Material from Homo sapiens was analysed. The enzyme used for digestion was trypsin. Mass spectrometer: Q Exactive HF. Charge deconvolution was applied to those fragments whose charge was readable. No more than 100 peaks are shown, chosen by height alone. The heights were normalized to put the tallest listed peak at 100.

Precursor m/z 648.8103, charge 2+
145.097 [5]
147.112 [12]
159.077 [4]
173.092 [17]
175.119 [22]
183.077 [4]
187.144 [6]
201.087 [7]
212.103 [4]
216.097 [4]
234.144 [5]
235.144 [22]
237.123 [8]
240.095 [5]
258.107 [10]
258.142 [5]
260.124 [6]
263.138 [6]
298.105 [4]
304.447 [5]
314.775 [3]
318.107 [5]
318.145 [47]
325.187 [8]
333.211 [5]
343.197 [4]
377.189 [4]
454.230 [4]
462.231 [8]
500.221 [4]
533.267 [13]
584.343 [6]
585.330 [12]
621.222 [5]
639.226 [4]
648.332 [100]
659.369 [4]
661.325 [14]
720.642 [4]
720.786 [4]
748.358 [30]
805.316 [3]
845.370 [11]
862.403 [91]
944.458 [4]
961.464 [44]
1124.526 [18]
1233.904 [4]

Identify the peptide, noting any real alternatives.
ATYVNSQATGER, 0.99

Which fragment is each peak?
y8 862.403 | b3-H2O 318.145 | y9 961.464 | y7 748.358 | internal-YV-CO 235.144 | y1 175.119 | y10 1124.526 | b2 173.092 | y6 661.325 | y5 533.267 | y8-NH3 845.370 | y4 462.231 | internal-YV 263.138 | a2 145.097 | internal-TG 159.077 | internal-SQ 216.097

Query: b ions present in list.
b2.

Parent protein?
Probable JmjC domain-containing histone demethylation protein 2C (JMJD1C, Q15652), residues 660 to 671.